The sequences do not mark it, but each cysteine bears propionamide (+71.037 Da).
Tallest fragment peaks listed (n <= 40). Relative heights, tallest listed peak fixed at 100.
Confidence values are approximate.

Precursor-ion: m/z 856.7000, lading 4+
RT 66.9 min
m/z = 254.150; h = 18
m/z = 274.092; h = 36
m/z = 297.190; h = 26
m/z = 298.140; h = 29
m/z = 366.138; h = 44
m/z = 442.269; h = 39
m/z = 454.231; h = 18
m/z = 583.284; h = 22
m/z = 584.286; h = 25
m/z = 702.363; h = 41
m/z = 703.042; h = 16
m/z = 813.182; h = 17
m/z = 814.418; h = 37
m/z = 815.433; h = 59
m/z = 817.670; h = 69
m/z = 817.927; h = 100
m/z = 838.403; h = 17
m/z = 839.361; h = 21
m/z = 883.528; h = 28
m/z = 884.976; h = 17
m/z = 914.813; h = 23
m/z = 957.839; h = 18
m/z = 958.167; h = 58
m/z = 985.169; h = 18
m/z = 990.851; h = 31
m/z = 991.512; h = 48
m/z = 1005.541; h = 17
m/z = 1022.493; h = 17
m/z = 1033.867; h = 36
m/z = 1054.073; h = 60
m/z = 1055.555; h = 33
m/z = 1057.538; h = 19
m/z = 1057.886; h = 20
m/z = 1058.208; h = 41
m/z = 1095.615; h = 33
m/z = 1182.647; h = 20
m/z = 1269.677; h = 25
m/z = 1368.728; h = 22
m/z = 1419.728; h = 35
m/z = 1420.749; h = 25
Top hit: VGPAEVENALAEHPAVAE[+14.0157]SAVVSSPDPVRGEVVK [unlikely]
Peaks accounted for:
817.927: y(32)++++ 13C
817.670: y(32)++++
1054.073: y(21)++
815.433: y(24)+++
958.167: y(28)+++ 13C
442.269: y(8)++
1033.867: y(30)+++
1095.615: y(10)
990.851: y(29)+++
298.140: internal PAE
883.528: y(8)
1269.677: y(12)
914.813: y(27)+++
1368.728: y(13)
1182.647: y(11)
1057.538: y(31)+++
454.231: b(5)
957.839: y(28)+++
254.150: b(3)
1005.541: y(20)++
884.976: y(17)++
703.042: y(21)+++

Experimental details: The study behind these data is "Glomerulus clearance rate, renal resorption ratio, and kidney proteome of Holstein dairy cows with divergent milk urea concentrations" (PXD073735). The specimen is from Bos taurus. The proteins underwent trypsin digestion. Spectra from Q Exactive HF.